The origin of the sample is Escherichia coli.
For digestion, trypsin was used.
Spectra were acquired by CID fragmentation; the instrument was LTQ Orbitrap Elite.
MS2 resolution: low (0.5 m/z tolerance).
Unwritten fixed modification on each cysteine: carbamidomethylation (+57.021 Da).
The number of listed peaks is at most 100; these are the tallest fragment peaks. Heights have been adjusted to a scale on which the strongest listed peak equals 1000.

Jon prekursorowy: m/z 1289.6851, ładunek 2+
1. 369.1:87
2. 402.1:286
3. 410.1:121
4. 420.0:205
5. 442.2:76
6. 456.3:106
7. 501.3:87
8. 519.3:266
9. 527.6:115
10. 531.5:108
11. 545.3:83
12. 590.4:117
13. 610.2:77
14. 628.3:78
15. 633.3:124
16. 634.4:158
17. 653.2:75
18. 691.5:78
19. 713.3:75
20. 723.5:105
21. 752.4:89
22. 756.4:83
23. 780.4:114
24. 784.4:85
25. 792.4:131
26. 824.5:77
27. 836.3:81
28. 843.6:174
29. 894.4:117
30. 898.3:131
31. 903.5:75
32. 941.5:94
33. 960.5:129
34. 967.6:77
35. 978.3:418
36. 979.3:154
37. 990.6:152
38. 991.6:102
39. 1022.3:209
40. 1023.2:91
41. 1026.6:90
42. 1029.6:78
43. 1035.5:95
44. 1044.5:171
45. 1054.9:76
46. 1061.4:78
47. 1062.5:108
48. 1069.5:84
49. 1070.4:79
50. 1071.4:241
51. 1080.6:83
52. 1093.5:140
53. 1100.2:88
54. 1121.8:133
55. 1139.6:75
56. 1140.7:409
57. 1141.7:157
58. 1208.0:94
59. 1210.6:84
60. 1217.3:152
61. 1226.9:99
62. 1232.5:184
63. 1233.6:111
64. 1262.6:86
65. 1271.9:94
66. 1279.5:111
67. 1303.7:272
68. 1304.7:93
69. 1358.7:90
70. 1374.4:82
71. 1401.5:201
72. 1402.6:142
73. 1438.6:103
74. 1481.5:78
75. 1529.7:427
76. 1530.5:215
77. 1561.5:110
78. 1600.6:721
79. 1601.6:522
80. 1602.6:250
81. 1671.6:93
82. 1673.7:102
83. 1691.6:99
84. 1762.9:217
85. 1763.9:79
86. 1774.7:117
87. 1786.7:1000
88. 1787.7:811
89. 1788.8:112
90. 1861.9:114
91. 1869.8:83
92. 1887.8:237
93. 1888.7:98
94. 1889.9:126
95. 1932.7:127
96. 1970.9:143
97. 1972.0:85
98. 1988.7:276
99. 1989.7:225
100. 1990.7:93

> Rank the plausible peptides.
1. LIAPLPAQHQAFNQAWTTAVTATQ	0.99

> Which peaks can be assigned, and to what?
420.0 → y(4)
941.5 → b(9)
978.3 → y(9)
979.3 → y(9) M+1
1069.5 → b(10)
1140.7 → b(11) or y(21) 2+
1401.5 → b(13)
1402.6 → b(13) M+1
1438.6 → y(13)
1529.7 → b(14)
1530.5 → b(14) M+1
1600.6 → b(15)
1601.6 → b(15) M+1
1774.7 → y(16)
1786.7 → b(16)
1787.7 → b(16) M+1
1869.8 → b(17)-H2O
1887.8 → b(17)
1888.7 → b(17) M+1
1970.9 → b(18)-H2O
1972.0 → b(18)-H2O M+1
1988.7 → b(18)
1989.7 → b(18) M+1